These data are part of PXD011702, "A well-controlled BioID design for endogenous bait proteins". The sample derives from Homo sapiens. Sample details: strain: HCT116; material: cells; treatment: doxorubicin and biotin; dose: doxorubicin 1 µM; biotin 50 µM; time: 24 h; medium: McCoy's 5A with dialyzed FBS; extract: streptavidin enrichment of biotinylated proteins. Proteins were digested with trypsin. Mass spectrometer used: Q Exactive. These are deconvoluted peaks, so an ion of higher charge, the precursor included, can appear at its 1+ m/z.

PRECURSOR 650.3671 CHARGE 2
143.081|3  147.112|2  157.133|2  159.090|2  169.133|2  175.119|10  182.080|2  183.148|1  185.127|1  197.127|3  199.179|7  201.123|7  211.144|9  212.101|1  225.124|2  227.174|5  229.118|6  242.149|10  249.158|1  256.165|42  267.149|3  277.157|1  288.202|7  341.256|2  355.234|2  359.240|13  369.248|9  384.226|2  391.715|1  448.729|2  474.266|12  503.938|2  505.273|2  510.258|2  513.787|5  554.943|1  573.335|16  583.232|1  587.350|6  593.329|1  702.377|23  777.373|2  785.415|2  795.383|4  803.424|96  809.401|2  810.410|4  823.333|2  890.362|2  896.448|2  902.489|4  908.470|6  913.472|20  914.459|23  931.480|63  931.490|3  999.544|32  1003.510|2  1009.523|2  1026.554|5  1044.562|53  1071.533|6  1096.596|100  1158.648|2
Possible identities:
1. AAILQTEVDALR (prob. 0.99)
Modified residues: none; Chemical formula: C56H98N16O19; Theoretical neutral mass: 1298.7194 Da; Intensity explained: 67%; Residues whose order the peaks leave open: none
Peak annotations: 803.424 y7, 931.480 y8, 1044.562 y9, 256.165 b3, 914.459 y8-NH3, 702.377 y6, 913.472 y8-H2O, 573.335 y5, 359.240 y3, 474.266 y4, 242.149 internal LQ, 175.119 y1, 369.248 b4, 201.123 internal EV-CO, 288.202 y2, 199.179 internal IL-CO, 229.118 internal EV, 227.174 internal IL, 1026.554 y9-H2O, 513.787 y9-H2O 2+, 143.081 b2, 341.256 a4, 355.234 internal ILQ, 157.133 internal AI-CO, 785.415 y7-H2O, 185.127 internal AI